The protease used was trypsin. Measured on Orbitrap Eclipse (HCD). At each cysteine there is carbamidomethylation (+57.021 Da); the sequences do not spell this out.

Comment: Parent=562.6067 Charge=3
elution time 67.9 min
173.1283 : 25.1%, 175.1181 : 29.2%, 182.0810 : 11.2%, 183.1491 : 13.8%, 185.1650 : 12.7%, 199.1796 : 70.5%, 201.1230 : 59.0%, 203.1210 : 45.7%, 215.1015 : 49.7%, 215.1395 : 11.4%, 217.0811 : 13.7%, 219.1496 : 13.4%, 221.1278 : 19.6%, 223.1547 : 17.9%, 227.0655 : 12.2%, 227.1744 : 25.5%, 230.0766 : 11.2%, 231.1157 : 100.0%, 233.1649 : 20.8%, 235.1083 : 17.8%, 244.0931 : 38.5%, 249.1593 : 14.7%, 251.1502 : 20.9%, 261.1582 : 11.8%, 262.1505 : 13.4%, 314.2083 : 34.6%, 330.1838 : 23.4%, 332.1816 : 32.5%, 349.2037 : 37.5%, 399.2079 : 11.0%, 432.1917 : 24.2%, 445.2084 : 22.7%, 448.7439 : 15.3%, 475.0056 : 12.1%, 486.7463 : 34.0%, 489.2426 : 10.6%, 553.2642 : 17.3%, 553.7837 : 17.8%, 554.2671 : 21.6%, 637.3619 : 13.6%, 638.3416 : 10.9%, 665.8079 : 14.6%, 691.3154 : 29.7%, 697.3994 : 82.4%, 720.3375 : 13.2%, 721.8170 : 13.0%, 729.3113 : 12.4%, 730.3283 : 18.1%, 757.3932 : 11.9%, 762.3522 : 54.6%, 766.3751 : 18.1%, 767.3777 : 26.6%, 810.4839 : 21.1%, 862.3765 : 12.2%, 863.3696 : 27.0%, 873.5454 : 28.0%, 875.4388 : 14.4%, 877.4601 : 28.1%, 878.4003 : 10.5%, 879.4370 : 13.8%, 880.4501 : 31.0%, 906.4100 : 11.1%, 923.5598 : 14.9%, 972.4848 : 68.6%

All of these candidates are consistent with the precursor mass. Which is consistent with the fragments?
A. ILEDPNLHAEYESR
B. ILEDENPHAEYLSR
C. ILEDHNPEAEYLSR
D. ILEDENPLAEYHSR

Which one? D, ILEDENPLAEYHSR.

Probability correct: 99%
Peaks accounted for: 175.1181: y1 | 262.1505: y2 | 399.2079: y3 | 691.3154: y5 | 762.3522: y6 | 875.4388: y7 | 972.4848: y8 | 486.7463: y8^2 | 665.8079: y11^2 | 730.3283: y12^2 | 227.1744: b2 | 721.8170: y12-17^2 | 199.1796: a2